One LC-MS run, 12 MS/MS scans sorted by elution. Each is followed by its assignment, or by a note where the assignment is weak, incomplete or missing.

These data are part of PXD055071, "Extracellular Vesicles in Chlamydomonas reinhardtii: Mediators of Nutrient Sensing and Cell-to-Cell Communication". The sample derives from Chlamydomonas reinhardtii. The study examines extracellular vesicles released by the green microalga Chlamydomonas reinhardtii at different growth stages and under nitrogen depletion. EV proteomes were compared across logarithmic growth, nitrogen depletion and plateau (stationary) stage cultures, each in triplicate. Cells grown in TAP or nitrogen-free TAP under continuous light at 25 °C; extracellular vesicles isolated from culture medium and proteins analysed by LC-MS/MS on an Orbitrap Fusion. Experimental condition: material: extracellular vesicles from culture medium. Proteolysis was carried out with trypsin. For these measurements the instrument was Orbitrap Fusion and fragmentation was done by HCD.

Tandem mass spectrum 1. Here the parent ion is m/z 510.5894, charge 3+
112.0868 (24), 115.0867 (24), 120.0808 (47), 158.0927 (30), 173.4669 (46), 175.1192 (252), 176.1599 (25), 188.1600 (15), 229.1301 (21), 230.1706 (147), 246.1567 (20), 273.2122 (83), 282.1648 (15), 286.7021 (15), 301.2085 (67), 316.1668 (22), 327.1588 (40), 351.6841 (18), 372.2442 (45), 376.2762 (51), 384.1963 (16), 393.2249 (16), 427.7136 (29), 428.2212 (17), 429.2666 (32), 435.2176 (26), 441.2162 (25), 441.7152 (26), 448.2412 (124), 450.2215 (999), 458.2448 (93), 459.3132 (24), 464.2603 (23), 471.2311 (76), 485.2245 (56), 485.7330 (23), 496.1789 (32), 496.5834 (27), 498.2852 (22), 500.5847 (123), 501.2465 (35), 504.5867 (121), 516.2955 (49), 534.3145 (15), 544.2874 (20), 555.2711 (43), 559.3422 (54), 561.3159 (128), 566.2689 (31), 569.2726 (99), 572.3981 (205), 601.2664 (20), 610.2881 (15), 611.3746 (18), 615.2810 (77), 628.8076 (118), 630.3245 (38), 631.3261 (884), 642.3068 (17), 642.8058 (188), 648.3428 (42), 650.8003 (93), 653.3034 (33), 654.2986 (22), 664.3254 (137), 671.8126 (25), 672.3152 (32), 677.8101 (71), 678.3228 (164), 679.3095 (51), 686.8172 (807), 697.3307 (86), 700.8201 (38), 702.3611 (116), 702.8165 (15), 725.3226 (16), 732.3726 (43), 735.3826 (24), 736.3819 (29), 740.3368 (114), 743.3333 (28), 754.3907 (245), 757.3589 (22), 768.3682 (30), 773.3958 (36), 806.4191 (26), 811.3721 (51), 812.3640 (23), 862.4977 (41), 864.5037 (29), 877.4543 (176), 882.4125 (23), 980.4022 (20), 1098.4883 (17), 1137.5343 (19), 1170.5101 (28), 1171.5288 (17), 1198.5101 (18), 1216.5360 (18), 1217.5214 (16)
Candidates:
* [TMT6plex]-AAGSDAASSPAFAR plus a sodium ion in place of a proton (+21.982 Da), site not determined - 0.90
Matched peaks:
175.1192: y1
246.1567: y2
393.2249: y3
464.2603: y4
561.3159: y5
648.3428: y6
735.3826: y7
806.4191: y8
877.4543: y9
615.2810: y13++
301.2085: b1
372.2442: b2
429.2666: b3
516.2955: b4
653.3034: b5
882.4125: b8
1137.5343: b11
158.0927: y1-NH3
229.1301: y2-NH3
544.2874: y5-NH3
631.3261: y6-NH3
316.1668: y6-NH3++
498.2852: b4-H2O
273.2122: a1
504.5867: precursor-H2O+++
112.0868: imm R-NH3
120.0808: imm F
230.1706: cleaved tag

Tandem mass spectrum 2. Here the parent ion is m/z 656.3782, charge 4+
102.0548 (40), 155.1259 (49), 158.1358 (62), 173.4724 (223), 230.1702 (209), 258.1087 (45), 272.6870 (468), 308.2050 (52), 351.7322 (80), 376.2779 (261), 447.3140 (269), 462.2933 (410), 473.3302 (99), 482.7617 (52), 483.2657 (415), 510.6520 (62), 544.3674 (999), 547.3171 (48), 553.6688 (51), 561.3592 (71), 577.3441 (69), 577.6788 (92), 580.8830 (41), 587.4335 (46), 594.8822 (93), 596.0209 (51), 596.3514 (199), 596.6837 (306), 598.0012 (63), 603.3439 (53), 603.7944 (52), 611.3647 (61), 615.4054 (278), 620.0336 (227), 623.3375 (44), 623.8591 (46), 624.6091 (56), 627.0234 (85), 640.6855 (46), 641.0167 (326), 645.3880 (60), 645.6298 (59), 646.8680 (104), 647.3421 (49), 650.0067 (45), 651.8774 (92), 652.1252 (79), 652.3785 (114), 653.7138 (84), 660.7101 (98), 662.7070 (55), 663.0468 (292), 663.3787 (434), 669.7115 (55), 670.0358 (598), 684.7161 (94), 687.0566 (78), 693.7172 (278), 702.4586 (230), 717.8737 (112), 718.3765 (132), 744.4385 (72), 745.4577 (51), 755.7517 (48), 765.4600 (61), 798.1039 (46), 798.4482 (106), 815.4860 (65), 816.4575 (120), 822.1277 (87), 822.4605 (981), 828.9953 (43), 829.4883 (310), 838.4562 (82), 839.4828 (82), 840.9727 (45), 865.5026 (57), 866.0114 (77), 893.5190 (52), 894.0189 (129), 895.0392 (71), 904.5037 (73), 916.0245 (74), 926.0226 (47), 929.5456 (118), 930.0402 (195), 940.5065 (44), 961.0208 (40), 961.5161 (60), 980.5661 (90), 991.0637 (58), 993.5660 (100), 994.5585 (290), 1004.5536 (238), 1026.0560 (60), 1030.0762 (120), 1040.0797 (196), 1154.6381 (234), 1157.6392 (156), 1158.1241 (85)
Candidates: no confident match

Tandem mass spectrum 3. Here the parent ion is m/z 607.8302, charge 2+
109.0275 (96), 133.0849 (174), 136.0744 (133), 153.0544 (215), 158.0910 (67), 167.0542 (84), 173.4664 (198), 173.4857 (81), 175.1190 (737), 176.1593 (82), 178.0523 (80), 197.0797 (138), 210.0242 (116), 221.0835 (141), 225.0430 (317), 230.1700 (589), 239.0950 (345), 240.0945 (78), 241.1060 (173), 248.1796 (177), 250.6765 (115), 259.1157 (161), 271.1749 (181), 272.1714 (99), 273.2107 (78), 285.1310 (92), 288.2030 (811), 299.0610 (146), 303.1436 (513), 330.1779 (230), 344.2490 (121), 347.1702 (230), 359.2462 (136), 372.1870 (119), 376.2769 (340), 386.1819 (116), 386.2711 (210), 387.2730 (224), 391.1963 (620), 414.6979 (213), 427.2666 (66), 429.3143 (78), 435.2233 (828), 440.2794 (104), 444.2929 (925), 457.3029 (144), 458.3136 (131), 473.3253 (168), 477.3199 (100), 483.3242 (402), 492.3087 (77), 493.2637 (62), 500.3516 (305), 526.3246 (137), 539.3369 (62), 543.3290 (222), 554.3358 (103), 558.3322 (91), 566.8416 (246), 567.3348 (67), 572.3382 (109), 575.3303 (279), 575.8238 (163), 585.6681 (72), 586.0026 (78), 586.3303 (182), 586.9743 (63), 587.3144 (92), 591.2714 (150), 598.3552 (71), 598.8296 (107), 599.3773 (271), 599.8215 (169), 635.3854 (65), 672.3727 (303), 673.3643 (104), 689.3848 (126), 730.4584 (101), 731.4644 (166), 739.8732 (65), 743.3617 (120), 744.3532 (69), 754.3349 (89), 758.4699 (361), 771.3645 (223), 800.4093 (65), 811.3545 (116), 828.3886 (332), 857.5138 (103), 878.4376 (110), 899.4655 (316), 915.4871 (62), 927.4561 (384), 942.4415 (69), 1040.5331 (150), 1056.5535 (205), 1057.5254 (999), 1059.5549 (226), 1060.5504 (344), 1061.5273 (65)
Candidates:
* [TMT6plex]-RAC[Trioxidation]YGVLR - 0.90
Matched peaks:
175.1190: y1
288.2030: y2
387.2730: y3
444.2929: y4
386.2711: b1
457.3029: b2
771.3645: b4
386.1819: b4++
828.3886: b5
414.6979: b5++
927.4561: b6
1040.5331: b7
158.0910: y1-NH3
271.1749: y2-NH3
427.2666: y4-NH3
440.2794: b2-NH3
591.2714: b3-NH3
754.3349: b4-NH3
811.3545: b5-NH3
429.3143: a2
899.4655: a6
598.8296: precursor-H2O++
136.0744: imm Y
230.1700: cleaved tag

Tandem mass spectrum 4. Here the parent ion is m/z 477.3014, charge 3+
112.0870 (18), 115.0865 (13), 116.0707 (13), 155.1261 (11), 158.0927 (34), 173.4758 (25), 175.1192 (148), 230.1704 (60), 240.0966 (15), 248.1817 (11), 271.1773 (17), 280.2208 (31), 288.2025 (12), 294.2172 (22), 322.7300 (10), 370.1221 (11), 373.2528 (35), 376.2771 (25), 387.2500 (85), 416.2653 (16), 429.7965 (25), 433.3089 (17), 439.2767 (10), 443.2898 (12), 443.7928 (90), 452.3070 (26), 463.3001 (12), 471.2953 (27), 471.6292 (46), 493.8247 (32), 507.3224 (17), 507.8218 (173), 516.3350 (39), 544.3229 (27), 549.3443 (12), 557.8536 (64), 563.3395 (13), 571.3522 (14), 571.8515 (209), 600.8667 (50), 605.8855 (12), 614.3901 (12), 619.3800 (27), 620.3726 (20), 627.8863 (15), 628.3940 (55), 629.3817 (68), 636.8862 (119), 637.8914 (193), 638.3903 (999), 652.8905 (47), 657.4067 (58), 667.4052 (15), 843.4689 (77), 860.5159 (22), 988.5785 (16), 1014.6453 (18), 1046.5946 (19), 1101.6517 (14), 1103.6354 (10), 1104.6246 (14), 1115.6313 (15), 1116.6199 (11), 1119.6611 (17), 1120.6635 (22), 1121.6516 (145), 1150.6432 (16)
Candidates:
* [TMT6plex]-K[TMT6plex]GELQQLR - 0.99
Matched peaks:
175.1192: y1
288.2025: y2
416.2653: y3
544.3229: y4
657.4067: y5
843.4689: y7
294.2172: b1++
322.7300: b2++
387.2500: b3++
443.7928: b4++
1014.6453: b5
507.8218: b5++
571.8515: b6++
628.3940: b7++
158.0927: y1-NH3
271.1773: y2-NH3
563.3395: b6-NH3++
471.2953: precursor-H2O+++
471.6292: precursor-NH3+++
112.0870: imm R-NH3
230.1704: cleaved tag

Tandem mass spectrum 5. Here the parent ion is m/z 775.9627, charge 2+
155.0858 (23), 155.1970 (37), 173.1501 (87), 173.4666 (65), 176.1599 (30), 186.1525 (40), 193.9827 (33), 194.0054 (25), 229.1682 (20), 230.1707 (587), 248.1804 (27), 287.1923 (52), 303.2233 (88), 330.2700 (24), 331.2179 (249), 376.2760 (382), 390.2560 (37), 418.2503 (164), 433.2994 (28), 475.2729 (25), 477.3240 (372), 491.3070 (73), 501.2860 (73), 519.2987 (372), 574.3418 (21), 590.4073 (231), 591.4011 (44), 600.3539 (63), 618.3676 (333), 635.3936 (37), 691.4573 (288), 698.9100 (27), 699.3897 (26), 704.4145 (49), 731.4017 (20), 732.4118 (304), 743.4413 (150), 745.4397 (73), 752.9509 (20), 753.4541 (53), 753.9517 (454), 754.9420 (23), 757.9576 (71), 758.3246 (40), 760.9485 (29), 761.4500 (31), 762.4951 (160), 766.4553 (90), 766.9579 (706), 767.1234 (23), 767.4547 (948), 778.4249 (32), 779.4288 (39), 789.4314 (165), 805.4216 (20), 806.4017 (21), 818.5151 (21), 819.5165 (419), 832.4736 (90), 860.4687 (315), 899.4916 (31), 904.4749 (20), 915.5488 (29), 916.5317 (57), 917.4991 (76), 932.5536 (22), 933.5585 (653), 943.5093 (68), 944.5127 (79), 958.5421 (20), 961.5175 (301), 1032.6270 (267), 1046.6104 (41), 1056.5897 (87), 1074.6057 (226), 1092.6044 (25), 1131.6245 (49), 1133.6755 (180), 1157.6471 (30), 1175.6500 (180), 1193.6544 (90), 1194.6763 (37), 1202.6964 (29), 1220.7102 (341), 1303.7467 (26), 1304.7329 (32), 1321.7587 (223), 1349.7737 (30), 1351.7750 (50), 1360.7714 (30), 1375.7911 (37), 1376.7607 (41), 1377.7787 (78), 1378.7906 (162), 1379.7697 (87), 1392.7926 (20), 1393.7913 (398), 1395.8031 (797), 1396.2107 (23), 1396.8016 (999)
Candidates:
* [TMT6plex]-TSTVNGATLTK[TMT6plex] - 0.99
Matched peaks:
376.2760: y1
477.3240: y2
590.4073: y3
691.4573: y4
762.4951: y5
819.5165: y6
933.5585: y7
1032.6270: y8
1133.6755: y9
1220.7102: y10
331.2179: b1
418.2503: b2
519.2987: b3
618.3676: b4
732.4118: b5
789.4314: b6
860.4687: b7
961.5175: b8
1074.6057: b9
1175.6500: b10
915.5488: y7-H2O
916.5317: y7-NH3
1202.6964: y10-H2O
501.2860: b3-H2O
600.3539: b4-H2O
943.5093: b8-H2O
1056.5897: b9-H2O
1157.6471: b10-H2O
303.2233: a1
390.2560: a2
491.3070: a3
704.4145: a5
832.4736: a7
1046.6104: a9
766.9579: precursor-H2O++
767.4547: precursor-NH3++
230.1707: cleaved tag
944.5127: b8-H2O M+1

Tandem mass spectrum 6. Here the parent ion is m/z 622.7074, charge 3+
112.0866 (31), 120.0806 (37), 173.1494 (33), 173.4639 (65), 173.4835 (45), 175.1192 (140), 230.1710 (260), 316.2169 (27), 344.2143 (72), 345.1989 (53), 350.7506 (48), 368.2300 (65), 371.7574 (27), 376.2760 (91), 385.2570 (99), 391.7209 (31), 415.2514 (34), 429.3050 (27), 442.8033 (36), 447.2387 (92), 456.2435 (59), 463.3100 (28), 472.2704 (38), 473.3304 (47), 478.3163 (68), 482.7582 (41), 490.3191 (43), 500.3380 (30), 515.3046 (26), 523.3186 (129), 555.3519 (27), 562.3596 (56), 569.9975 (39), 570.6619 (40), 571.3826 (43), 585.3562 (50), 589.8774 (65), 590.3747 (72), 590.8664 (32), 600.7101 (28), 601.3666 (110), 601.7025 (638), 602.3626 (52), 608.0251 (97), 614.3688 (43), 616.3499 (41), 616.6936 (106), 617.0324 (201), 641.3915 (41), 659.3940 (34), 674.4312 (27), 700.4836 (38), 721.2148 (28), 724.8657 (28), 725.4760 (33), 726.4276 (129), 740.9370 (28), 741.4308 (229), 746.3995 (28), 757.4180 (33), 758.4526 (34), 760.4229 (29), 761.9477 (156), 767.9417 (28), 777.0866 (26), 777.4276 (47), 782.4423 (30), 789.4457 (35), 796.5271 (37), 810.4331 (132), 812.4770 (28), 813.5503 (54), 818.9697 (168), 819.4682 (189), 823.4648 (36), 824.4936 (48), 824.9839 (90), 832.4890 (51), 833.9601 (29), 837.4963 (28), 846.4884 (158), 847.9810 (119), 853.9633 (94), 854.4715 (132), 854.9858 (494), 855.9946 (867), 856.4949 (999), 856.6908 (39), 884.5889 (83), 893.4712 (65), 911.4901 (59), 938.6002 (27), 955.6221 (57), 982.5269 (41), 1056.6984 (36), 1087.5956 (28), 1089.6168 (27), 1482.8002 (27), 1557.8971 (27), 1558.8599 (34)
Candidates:
* [TMT6plex]-NAGLN[Ammonia-loss]GATAAAK[TMT6plex]PLR - 0.70
Matched peaks:
175.1192: y1
385.2570: y3
371.7574: y4++
813.5503: y5
884.5889: y6
442.8033: y6++
955.6221: y7
478.3163: y7++
726.4276: y13++
761.9477: y14++
344.2143: b1
415.2514: b2
472.2704: b3
585.3562: b4
810.4331: b7
911.4901: b8
982.5269: b9
741.4308: b12++
846.4884: b14++
368.2300: y3-NH3
725.4760: y4-NH3
796.5271: y5-NH3
938.6002: y7-NH3
555.3519: y9-H2O++
893.4712: b8-H2O
837.4963: b14-H2O++
316.2169: a1
782.4423: a7
616.6936: precursor-H2O+++
617.0324: precursor-NH3+++
500.3380: int(AAK[TMT6plex])
112.0866: imm R-NH3
230.1710: cleaved tag

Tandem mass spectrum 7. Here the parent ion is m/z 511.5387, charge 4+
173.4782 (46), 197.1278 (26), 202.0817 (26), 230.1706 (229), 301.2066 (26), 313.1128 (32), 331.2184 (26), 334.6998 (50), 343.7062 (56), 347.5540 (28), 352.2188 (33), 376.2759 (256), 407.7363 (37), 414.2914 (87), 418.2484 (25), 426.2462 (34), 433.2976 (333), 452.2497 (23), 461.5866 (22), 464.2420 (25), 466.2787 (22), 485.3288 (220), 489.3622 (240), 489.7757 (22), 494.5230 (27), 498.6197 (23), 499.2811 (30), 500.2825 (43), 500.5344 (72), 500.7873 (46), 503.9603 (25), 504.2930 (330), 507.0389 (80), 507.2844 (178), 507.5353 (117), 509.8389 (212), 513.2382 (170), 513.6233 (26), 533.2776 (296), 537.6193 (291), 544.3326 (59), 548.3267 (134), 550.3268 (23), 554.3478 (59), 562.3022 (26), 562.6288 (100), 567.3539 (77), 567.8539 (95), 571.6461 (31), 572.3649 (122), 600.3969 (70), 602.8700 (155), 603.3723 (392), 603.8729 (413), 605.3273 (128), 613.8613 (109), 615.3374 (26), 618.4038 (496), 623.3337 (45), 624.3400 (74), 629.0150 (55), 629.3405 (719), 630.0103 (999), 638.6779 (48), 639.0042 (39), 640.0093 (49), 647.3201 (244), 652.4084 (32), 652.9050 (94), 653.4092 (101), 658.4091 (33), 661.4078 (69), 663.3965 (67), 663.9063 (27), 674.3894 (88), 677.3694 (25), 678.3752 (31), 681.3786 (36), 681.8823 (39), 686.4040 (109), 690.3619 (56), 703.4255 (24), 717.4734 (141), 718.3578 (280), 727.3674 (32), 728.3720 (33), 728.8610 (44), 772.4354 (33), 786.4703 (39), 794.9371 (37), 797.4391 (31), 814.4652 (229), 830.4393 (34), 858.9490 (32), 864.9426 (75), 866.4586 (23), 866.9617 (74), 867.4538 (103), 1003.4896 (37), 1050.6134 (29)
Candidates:
* [TMT6plex]-TSDNAVADK[TMT6plex]IDGK[TMT6plex] with a sodium ion in place of a proton (+21.982 Da); the site is not settled - 0.90
Matched peaks:
376.2759: y1
433.2976: y2
548.3267: y3
661.4078: y4
509.8389: y5++
613.8613: y7++
663.3965: y8++
466.2787: y9+++
504.2930: y10+++
571.6461: y12+++
331.2184: b1
418.2484: b2
533.2776: b3
647.3201: b4
718.3578: b5
690.3619: a5
507.0389: precursor-H2O++++
507.2844: precursor-NH3++++
230.1706: cleaved tag
507.5353: precursor-NH3++++ M+1

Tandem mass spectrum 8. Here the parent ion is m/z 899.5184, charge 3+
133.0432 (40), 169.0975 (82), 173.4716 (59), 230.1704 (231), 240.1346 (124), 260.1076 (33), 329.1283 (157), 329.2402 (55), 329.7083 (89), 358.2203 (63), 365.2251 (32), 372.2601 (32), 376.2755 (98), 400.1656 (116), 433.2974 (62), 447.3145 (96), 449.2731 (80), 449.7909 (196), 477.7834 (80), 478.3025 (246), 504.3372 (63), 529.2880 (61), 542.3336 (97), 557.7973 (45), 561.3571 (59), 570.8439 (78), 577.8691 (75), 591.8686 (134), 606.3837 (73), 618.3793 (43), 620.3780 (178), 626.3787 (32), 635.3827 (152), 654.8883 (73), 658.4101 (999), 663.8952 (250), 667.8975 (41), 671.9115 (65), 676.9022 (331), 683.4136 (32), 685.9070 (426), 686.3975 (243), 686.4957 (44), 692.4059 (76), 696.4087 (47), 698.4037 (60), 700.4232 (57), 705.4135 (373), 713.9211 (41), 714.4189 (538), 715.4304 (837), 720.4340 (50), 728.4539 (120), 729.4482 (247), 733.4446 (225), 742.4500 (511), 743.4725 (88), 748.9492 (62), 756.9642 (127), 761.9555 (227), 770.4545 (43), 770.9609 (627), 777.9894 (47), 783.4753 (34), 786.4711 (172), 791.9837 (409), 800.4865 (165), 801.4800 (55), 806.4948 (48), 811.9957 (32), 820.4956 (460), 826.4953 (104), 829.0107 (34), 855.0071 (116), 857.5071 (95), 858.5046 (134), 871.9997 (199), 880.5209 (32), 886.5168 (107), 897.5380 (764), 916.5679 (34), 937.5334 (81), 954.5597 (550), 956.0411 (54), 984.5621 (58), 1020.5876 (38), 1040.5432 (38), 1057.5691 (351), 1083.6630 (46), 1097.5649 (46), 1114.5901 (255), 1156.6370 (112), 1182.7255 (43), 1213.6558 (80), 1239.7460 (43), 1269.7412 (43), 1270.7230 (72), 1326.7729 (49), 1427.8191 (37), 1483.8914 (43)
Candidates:
* [TMT6plex]-VK[TMT6plex]PD[Carbamidomethyl]QGVSTLVC[Carbamidomethyl]PAAPNAK[TMT6plex] - 0.50
Matched peaks:
376.2755: y1
447.3145: y2
561.3571: y3
658.4101: y4
329.7083: y4++
729.4482: y5
365.2251: y5++
800.4865: y6
897.5380: y7
449.2731: y7++
1057.5691: y8
529.2880: y8++
1156.6370: y9
329.2402: b1
686.4957: b2
478.3025: b4++
1083.6630: b5
542.3336: b5++
570.8439: b6++
1239.7460: b7
620.3780: b7++
1326.7729: b8
663.8952: b8++
1427.8191: b9
714.4189: b9++
770.9609: b10++
820.4956: b11++
984.5621: b14++
1040.5432: y8-NH3
654.8883: b8-H2O++
705.4135: b9-H2O++
761.9555: b10-H2O++
169.0975: int(PA)
240.1346: int(PAA)
260.1076: int(VC[Carbamidomethyl])
329.1283: int(C[Carbamidomethyl]PA)
400.1656: int(C[Carbamidomethyl]PAA)
133.0432: imm C(cam)
230.1704: cleaved tag

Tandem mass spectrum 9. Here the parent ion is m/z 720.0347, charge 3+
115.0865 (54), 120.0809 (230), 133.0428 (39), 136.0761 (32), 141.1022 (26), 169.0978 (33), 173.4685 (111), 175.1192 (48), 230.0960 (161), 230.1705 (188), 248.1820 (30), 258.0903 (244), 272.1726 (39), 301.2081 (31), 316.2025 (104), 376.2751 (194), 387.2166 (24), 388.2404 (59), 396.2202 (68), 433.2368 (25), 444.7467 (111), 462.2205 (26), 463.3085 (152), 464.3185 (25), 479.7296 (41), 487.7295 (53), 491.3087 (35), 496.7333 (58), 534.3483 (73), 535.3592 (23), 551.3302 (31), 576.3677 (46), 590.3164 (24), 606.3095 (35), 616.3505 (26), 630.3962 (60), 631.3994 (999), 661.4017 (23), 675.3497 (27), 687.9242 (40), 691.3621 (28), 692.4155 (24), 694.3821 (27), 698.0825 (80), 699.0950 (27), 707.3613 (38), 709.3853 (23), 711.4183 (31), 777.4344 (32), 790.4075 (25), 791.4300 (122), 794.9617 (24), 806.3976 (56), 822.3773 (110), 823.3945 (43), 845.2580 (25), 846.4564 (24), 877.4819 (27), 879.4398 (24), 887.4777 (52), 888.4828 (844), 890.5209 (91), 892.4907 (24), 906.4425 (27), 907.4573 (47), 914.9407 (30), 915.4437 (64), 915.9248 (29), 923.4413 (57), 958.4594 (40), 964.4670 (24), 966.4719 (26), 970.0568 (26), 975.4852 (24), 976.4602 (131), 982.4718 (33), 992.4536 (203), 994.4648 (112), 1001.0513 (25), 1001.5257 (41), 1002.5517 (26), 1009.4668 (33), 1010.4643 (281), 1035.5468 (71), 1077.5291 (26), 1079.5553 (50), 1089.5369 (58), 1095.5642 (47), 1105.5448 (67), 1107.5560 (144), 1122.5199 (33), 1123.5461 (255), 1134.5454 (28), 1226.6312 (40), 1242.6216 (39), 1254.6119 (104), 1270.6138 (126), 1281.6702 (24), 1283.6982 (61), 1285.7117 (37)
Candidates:
* [TMT6plex]-ASW[Dioxidation]TDTSLFPC[Carbamidomethyl]PASK[TMT6plex] - 0.90
Matched peaks:
376.2751: y1
463.3085: y2
534.3483: y3
631.3994: y4
316.2025: y4++
791.4300: y5
396.2202: y5++
888.4828: y6
444.7467: y6++
1035.5468: y7
301.2081: b1
388.2404: b2
606.3095: b3
707.3613: b4
822.3773: b5
923.4413: b6
1010.4643: b7
1123.5461: b8
1270.6138: b9
387.2166: y5-H2O++
992.4536: b7-H2O
1105.5448: b8-H2O
982.4718: a7
1242.6216: a9
1079.5553: precursor++
141.1022: int(PA-CO)
169.0978: int(PA)
230.0960: int(PC[Carbamidomethyl]-CO)
258.0903: int(PC[Carbamidomethyl])
120.0809: imm F
133.0428: imm C(cam)
230.1705: cleaved tag

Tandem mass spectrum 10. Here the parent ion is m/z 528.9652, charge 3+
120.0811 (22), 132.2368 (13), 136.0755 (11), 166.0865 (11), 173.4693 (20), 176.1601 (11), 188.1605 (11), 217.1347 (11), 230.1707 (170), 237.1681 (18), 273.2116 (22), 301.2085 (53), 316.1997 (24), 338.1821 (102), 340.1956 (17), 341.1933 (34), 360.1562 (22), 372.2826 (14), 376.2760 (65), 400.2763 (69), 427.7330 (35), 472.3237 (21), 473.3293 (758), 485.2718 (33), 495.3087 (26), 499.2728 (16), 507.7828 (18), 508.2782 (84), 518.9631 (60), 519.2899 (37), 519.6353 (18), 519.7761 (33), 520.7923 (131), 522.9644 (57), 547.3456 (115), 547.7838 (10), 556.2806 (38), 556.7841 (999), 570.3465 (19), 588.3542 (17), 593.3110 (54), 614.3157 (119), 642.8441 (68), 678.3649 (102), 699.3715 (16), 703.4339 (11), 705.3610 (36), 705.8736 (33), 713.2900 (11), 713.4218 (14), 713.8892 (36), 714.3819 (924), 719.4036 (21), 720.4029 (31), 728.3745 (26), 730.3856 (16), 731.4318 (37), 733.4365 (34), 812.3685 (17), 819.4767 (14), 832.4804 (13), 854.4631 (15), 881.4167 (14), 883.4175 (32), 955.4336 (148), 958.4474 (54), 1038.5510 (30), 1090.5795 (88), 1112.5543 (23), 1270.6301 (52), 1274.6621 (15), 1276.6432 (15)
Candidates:
* [TMT6plex]-AVFPSPFDPK[TMT6plex] with a sodium ion in place of a proton (+21.982 Da) (unlocalised) - 0.90
Matched peaks:
376.2760: y1
473.3293: y2
237.1681: y2++
854.4631: y5
427.7330: y5++
1038.5510: y7
519.7761: y7++
593.3110: y8++
642.8441: y9++
301.2085: b1
400.2763: b2
547.3456: b3
731.4318: b5
1112.5543: b8
713.4218: b5-H2O
273.2116: a1
372.2826: a2
703.4339: a5
522.9644: precursor-H2O+++
120.0811: imm F
230.1707: cleaved tag

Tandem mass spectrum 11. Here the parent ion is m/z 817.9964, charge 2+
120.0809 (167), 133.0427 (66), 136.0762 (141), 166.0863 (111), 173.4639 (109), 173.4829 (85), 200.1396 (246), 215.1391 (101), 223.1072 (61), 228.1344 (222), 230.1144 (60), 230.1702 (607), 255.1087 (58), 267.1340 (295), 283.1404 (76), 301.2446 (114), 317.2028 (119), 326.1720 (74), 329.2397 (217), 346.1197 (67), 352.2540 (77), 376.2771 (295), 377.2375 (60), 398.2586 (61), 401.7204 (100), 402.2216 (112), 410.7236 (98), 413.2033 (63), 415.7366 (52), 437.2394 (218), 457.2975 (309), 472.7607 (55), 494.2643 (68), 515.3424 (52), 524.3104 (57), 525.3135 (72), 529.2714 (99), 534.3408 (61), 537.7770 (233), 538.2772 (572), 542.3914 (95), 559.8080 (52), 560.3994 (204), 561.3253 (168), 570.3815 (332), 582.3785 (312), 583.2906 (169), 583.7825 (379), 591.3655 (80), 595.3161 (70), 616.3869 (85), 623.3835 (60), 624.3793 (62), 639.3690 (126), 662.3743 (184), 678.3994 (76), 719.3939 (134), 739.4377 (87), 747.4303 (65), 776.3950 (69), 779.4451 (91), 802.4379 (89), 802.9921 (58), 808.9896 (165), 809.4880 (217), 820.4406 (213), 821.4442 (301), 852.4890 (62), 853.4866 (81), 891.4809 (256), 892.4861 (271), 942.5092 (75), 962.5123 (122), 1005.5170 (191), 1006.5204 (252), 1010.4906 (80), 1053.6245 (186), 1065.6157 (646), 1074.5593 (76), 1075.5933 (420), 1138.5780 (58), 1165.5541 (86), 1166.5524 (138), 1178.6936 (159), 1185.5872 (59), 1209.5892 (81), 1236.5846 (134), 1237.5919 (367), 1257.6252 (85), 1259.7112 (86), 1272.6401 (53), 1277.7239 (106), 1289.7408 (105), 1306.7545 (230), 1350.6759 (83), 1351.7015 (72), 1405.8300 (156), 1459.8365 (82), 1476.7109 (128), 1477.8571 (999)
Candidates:
* [TMT6plex]-VQLPIASDLAK[TMT6plex] and a sodium ion in place of a proton (+21.982 Da), position not fixed by the fragments - 0.90
Matched peaks:
376.2771: y1
560.3994: y3
1065.6157: y8
1178.6936: y9
1306.7545: y10
329.2397: b1
457.2975: b2
570.3815: b3
1075.5933: b8
1259.7112: b10
524.3104: y8-H2O++
1289.7408: y10-NH3
301.2446: a1
542.3914: a3
808.9896: precursor-H2O++
809.4880: precursor-NH3++
230.1702: cleaved tag

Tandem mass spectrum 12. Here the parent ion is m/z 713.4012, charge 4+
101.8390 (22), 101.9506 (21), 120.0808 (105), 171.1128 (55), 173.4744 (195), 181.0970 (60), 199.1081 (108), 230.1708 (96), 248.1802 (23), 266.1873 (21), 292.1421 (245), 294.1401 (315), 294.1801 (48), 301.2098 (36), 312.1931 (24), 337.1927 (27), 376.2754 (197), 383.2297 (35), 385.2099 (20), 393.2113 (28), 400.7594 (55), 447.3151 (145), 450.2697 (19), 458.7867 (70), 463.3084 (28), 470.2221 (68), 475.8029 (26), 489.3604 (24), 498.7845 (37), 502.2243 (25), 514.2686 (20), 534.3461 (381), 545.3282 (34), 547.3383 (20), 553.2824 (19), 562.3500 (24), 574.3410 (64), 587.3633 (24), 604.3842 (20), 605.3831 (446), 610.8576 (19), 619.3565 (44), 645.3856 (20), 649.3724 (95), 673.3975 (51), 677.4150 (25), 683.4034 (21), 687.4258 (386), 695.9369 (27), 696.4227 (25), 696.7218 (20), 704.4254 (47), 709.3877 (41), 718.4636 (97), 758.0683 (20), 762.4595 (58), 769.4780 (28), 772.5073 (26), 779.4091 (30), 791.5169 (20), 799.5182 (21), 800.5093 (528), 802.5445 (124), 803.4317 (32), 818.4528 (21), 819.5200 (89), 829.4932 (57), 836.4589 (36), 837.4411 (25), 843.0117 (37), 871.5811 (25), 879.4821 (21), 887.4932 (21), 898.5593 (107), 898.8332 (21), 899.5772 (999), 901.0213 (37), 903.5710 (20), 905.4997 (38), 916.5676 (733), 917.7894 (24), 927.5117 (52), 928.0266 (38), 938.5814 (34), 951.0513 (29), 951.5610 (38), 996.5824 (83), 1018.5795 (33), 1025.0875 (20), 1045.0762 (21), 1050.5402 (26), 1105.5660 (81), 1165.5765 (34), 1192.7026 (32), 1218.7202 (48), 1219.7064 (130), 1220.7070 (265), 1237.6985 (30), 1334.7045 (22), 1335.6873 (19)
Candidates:
* [TMT6plex]-APFQEFTDFLAK[TMT6plex]PHIGESK[TMT6plex] selected as M+1 - 0.90
Matched peaks:
376.2754: y1
463.3084: y2
649.3724: y4
762.4595: y5
450.2697: y6++
996.5824: y7
498.7845: y7++
677.4150: y8++
769.4780: y10++
843.0117: y11++
562.3500: y11+++
951.0513: y13++
683.4034: y14+++
301.2098: b1
545.3282: b3
673.3975: b4
1050.5402: b7
1165.5765: b8
927.5117: b12++
696.7218: b14+++
574.3410: y3-H2O
704.4254: y9-NH3++
120.0808: imm F
230.1708: cleaved tag
951.5610: y13++ M+1